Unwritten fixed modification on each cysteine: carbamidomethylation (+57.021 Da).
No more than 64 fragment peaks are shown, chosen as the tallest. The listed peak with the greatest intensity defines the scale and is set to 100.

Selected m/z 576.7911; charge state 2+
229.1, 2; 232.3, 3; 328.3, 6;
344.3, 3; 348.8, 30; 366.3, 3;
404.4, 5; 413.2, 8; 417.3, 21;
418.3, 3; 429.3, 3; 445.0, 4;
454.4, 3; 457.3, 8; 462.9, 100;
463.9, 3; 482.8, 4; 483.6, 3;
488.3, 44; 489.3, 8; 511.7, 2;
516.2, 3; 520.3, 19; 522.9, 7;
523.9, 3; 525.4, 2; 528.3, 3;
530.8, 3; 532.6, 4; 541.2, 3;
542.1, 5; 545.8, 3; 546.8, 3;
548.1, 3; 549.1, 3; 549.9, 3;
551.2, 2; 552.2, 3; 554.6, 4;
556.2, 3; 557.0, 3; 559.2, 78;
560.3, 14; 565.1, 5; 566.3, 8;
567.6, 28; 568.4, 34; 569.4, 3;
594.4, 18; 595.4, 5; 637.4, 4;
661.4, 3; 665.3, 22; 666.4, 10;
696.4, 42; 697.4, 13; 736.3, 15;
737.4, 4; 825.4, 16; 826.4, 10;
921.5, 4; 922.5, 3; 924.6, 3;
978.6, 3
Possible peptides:
1. IDVEHAAGQGR - 99%
Modified residues: none
Theoretical neutral mass: 1151.5683 Da
Explained intensity: 79%
Precursor neutral mass: 1151.568 Da
Peak identities: 229.1: b2 | 232.3: y2 | 328.3: b3 | 348.8: y7^2+ | 413.2: y8^2+ | 417.3: y4 | 418.3: y4 13C | 429.3: a4 | 457.3: b4 | 462.9: y9^2+ | 488.3: y5 | 489.3: y5 13C | 520.3: y10^2+ | 559.2: y6 | 560.3: y6 13C | 566.3: a5 | 567.6: precursor-18^2+ | 594.4: b5 | 595.4: b5 13C | 665.3: b6 | 666.4: b6 13C | 696.4: y7 | 697.4: y7 13C | 736.3: b7 | 737.4: b7 13C | 825.4: y8 | 826.4: y8 13C | 921.5: b9 | 922.5: b9 13C | 924.6: y9 | 978.6: b10

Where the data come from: enzyme=trypsin. Instrument: LTQ Orbitrap Velos; fragmentation: CID. Expect fragment mass errors of up to 0.5 m/z.